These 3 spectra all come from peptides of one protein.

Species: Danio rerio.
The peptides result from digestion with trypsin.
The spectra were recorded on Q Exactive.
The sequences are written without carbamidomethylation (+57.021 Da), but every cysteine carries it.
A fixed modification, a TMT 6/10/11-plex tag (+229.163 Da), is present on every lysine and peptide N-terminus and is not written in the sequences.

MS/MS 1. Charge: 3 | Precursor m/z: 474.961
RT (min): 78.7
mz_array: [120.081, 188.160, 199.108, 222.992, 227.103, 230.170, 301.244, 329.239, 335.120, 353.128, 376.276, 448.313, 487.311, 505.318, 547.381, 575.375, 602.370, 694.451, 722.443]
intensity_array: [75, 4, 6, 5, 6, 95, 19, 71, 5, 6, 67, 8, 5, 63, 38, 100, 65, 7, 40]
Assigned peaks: 376.276 [y1+ +K]; 505.318 [y2+ +E]; 602.370 [y3+ +P]; 329.239 [b1+ +V]; 575.375 [b3+ +FV]; 722.443 [b4+ +F]; 487.311 [y2-H2O+]; 301.244 [a1+]; 448.313 [a2+]; 547.381 [a3+]; 694.451 [a4+]; 199.108 [int PE-CO]; 227.103 [int PE]; 120.081 [imm F]; 230.170 [cleaved tag]
Plausible peptides: {"VFVFVPEK": "99%"}

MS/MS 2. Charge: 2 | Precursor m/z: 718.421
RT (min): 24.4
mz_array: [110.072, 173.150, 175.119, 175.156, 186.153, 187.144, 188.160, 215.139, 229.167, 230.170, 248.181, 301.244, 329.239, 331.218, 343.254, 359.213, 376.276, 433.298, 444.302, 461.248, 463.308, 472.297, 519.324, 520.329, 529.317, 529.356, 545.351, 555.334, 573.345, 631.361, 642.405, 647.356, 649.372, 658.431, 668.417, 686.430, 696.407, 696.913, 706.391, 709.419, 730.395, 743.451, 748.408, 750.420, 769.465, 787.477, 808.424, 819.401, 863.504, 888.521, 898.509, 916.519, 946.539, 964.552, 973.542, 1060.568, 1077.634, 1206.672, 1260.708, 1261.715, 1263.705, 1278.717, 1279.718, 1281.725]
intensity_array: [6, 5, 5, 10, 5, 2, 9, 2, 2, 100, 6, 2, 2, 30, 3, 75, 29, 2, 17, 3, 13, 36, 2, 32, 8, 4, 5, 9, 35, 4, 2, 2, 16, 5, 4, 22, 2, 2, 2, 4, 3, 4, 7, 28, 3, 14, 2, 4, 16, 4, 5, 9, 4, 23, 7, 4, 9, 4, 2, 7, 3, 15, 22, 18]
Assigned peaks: 376.276 [y1+ +K]; 463.308 [y2+ +S]; 520.329 [y3+ +G]; 649.372 [y4+ +E]; 750.420 [y5+ +T]; 863.504 [y6+ +L]; 964.552 [y7+ +T]; 1077.634 [y8+ +I]; 359.213 [b1+ +E]; 472.297 [b2+ +I]; 573.345 [b3+ +T]; 686.430 [b4+ +L]; 787.477 [b5+ +T]; 916.519 [b6+ +E]; 973.542 [b7+ +G]; 1060.568 [b8+ +S]; 631.361 [y4-H2O+]; 946.539 [y7-H2O+]; 555.334 [b3-H2O+]; 668.417 [b4-H2O+]; 769.465 [b5-H2O+]; 898.509 [b6-H2O+]; 331.218 [a1+]; 444.302 [a2+]; 545.351 [a3+]; 658.431 [a4+]; 888.521 [a6+]; 709.419 [p-H2O++]; 187.144 [int IT-CO]; 215.139 [int IT]; 230.170 [cleaved tag]
Plausible peptides: {"EITLTEGSK": "99%"}

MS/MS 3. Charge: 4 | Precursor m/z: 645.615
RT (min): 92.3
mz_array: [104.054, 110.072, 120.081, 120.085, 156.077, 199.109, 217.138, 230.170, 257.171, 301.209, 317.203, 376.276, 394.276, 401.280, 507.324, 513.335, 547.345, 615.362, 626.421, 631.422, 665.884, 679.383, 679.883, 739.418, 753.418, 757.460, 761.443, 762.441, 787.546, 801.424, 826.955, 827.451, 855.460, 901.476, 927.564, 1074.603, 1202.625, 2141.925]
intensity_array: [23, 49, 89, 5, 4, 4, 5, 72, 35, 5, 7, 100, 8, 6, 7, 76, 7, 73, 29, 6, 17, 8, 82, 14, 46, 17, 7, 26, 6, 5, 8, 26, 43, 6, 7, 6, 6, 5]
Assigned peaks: 376.276 [y1+ +K]; 513.335 [y2+ +H]; 257.171 [y2++]; 626.421 [y3+ +L]; 757.460 [y4+ +M]; 927.564 [y6+ +GL]; 317.203 [b1+ +S]; 787.546 [b3+ +IK]; 394.276 [b3++]; 507.324 [b5++ +PE]; 615.362 [b7++ +TD]; 679.883 [b8++ +E]; 753.418 [b9++ +F]; 826.955 [b10++ +F]; 855.460 [b11++ +G]; 104.054 [imm M]; 110.072 [imm H]; 120.081 [imm F]; 230.170 [cleaved tag]
Plausible peptides: {"SIKPETDEFFGLMLHK": "99%"}

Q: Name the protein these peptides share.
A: Lysosome membrane protein 2 isoform X1 (scarb2b, A0A2R8Q7M1).

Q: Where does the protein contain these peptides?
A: EITLTEGSK (42-50), VFVFVPEK (119-126), SIKPETDEFFGLMLHK (195-210).

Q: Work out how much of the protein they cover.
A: 33 of 523 residues (6%).